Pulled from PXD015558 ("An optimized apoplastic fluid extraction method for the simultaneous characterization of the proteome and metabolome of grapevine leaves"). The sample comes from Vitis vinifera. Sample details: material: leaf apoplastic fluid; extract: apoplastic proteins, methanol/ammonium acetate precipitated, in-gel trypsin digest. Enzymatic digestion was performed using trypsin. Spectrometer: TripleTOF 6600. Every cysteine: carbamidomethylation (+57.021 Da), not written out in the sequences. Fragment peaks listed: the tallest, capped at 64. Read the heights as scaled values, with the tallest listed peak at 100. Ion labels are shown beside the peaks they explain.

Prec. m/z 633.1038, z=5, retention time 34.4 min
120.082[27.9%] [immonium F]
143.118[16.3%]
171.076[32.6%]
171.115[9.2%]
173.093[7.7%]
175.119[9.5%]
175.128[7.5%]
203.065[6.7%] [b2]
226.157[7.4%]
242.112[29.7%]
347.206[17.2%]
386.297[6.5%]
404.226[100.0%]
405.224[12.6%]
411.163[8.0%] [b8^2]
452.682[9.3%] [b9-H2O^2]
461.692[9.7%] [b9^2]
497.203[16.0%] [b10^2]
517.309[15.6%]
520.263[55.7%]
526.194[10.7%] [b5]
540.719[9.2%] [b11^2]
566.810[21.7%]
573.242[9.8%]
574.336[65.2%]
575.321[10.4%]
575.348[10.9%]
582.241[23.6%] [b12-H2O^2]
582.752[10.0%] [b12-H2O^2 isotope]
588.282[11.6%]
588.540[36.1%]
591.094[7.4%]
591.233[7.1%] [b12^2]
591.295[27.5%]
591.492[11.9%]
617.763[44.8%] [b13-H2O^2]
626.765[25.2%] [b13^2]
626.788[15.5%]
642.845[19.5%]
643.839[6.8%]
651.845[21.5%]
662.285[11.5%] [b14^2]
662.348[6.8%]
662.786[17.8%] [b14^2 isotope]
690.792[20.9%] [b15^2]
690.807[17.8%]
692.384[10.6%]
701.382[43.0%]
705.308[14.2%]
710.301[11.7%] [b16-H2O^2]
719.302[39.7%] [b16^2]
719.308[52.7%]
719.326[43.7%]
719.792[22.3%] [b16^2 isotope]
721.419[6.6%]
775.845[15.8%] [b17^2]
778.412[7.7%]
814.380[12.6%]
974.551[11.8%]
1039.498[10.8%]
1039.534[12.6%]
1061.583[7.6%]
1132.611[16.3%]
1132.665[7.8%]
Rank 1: DSEGHGTHTASTAAGGLVSMASLMGFGLGTARGG
Chance of being right: 85%
Alternatives: other (prob. 15%)
Mods: none; Molecular formula: C130H209N41O47S2; Monoisotopic mass: 3160.4666 Da; Precursor error: +5.1 ppm; Cleavages seen: 12 of 33; Specificity: one end was not made by the enzyme